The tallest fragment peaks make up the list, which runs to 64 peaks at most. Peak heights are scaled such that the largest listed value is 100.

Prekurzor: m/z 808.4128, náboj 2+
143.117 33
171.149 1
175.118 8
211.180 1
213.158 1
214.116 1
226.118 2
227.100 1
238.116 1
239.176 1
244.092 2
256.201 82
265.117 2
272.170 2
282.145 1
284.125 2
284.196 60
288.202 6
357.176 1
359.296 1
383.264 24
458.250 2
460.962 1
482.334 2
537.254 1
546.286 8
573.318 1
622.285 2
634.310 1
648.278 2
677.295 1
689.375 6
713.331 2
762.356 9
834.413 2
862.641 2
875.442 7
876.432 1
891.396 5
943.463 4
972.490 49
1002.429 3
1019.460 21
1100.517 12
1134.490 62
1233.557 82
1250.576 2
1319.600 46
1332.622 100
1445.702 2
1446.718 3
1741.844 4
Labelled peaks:
m/z 143.12: a1
m/z 175.12: y1
m/z 213.16: int. LV
m/z 244.09: int. DQ
m/z 256.20: a2
m/z 284.20: b2
m/z 288.20: y2
m/z 383.26: b3
m/z 482.33: b4
m/z 546.29: y4
m/z 762.36: y6
m/z 891.40: y7
m/z 1002.43: y8-NH3
m/z 1019.46: y8
m/z 1134.49: y9
m/z 1233.56: y10
m/z 1332.62: y11
m/z 1445.70: y12
m/z 1446.72: y12 isotope
Leading candidate: (+57.02)-LLVVDQETDEELR (80%)
Neutral mass: 1614.811 Da

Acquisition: Source organism: Homo sapiens. The sample: material: kidney glomeruli (laser-microdissected, FFPE biopsy); clinical group: control (time zero kidney transplant). The proteins were cleaved with trypsin. The measurements were made on Q Exactive.